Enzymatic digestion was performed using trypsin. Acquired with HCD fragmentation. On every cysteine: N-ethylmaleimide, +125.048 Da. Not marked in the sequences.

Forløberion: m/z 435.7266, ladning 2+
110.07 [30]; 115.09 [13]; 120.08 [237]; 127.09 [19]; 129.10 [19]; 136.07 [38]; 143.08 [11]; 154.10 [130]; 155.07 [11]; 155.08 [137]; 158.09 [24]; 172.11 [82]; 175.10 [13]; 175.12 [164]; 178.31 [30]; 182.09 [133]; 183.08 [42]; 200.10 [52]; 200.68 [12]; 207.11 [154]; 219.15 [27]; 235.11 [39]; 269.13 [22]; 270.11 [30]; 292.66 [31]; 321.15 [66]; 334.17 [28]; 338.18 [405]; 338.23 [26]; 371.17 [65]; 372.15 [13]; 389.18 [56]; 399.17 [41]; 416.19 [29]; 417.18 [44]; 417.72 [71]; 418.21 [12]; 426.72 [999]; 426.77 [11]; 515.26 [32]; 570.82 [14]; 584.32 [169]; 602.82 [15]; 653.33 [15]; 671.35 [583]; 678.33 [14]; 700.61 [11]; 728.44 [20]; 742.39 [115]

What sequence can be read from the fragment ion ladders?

The precursor appears at m/z 435.7266 with charge 2+; its neutral mass is 869.439 Da.

We read the y series from the C-terminus, starting from water plus a proton (19.018):
y1 175.12: +156.10 = R
y2 338.18: +163.06 = Y
y4 584.32: +246.14 = a gap that could be F + V
y5 671.35: +87.03 = S
y6 742.39: +71.04 = A
Last y ion to whole peptide (MH+): 128.06 = Q

Partial sequence: QAS[246.14]YR.

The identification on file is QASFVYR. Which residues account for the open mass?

Gap 246.14 -> FV (246.137)
The whole peptide comes to 869.440 Da, against 869.439 measured.

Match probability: 0.99
Marked peaks:
| m/z | ion |
|---|---|
| 120.08 | immonium F |
| 136.07 | immonium Y |
| 158.09 | y1-NH3 |
| 172.11 | a2 |
| 175.12 | y1 |
| 182.09 | b2-H2O |
| 183.08 | b2-NH3 |
| 200.10 | b2 |
| 207.11 | internal SF-CO |
| 235.11 | internal SF |
| 269.13 | b3-H2O |
| 270.11 | b3-NH3 |
| 292.66 | y4++ |
| 321.15 | y2-NH3 |
| 334.17 | internal SFV |
| 338.18 | y2 |
| 416.19 | b4-H2O |
| 417.18 | b4-NH3 |
| 426.72 | precursor-H2O++ |
| 515.26 | b5-H2O |
| 584.32 | y4 |
| 671.35 | y5 |
| 678.33 | b6-H2O |
| 742.39 | y6 |